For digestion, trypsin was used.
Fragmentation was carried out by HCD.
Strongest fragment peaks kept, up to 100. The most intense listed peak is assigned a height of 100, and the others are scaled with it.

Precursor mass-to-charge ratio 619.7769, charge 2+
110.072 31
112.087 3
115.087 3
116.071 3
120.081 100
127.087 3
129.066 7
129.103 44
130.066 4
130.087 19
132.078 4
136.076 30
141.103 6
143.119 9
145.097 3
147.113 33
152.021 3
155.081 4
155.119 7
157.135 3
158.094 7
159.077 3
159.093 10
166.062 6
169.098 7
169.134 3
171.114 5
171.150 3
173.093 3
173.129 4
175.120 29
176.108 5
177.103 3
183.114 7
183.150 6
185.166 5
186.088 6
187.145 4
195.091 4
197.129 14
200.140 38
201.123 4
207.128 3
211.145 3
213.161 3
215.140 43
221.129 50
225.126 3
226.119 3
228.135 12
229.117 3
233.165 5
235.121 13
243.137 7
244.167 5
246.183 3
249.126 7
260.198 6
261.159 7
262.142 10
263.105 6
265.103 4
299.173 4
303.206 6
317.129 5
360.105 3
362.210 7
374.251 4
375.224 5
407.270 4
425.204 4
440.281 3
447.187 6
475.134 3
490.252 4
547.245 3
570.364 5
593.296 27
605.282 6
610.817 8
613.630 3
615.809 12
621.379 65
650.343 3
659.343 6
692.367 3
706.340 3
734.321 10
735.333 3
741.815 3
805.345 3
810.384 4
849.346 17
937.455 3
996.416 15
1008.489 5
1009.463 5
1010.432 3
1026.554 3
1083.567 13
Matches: {"EIFDEDDLDK": "99%"}
Mods: none
Monoisotopic mass: 1237.5350 Da
Error: +3.4 ppm
Bond coverage: 8 of 9
Residues whose order the peaks leave open: E1-I2
Annotated peaks:
- immonium F, 120.08
- y1-H2O, 129.10
- a2, 215.14
- y1, 147.11
- y1-NH3, 130.09
- y7, 849.35
- y8, 996.42
- y6, 734.32
- y2, 262.14
- a3, 362.21
- b2, 243.14
- y5, 605.28
- y3, 375.22
- y4, 490.25
- internal DEDD, 475.13
- internal DED, 360.11
- b2-H2O, 225.13